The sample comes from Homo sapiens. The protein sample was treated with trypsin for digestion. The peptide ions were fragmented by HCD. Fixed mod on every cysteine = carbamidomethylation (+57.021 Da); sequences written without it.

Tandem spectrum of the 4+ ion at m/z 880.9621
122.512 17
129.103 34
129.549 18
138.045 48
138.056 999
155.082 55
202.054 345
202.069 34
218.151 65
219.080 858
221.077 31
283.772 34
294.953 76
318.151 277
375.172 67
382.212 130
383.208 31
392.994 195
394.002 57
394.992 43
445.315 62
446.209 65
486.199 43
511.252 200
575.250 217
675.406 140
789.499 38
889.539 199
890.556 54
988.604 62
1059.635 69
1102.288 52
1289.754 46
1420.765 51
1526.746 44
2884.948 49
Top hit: AM(ox)VGAEPETQSESKVVAGTLVMTEAVTLTEVKAK (probable, 90%)
Mods: oxidation on M2
Elemental formula: C150H258N38O54S2
Error: +4.0 ppm
Intensity explained: 54%
Cleavages seen: 13 of 33
Species: Homo sapiens
Measured neutral mass: 3519.819 Da
Peak annotations: 218.151 y2; 445.315 y4; 675.406 y6; 889.539 y8; 988.604 y9; 1059.635 y10; 1289.754 y12; 1420.765 y13; 219.080 b2; 318.151 b3; 375.172 b4; 446.209 b5; 575.250 b6; 129.103 y1-H2O; 155.082 b2-CH4SO; 382.212 b5-CH4SO; 511.252 b6-CH4SO